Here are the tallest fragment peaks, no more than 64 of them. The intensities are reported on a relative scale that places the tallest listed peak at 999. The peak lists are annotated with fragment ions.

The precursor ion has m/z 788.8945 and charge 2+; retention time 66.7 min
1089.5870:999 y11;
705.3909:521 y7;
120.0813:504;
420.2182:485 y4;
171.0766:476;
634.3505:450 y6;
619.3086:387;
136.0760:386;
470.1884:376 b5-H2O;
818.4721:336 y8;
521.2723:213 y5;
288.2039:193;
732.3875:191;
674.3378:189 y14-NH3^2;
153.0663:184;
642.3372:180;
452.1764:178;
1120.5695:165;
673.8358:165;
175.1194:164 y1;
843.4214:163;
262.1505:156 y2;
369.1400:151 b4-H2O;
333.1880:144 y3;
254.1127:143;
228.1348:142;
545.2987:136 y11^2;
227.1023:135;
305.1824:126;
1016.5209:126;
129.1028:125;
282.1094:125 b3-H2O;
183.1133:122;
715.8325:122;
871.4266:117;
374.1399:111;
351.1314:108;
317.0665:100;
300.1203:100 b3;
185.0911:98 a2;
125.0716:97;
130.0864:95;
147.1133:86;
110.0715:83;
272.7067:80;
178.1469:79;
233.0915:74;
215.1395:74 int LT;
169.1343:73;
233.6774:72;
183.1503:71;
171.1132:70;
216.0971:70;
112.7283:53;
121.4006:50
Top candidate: [Gln->pyro-Glu]-QTSSTPSSLALTSASR
Reliability: 0.99
PTMs: cyclisation to pyroglutamate on the N-terminus; Elemental formula: C64H109N19O27; Explained intensity: 45%; Cleavages seen: 10 of 15; Organism: Homo sapiens; Stretches of unproven order: Q1-S3, S4-T5, P6-S8
Likely interfering peptide: LNPEM[Oxidation]LQIAQDTGK (2+), giving y1 147.1133, b2 228.1348, y3 305.1824, y6 619.3086, y7 732.3875, y10 1120.5695

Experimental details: The sample analysed here came from Homo sapiens. Recorded for this sample: strain: COLO320. The digesting enzyme was trypsin. Fragmentation mode: HCD.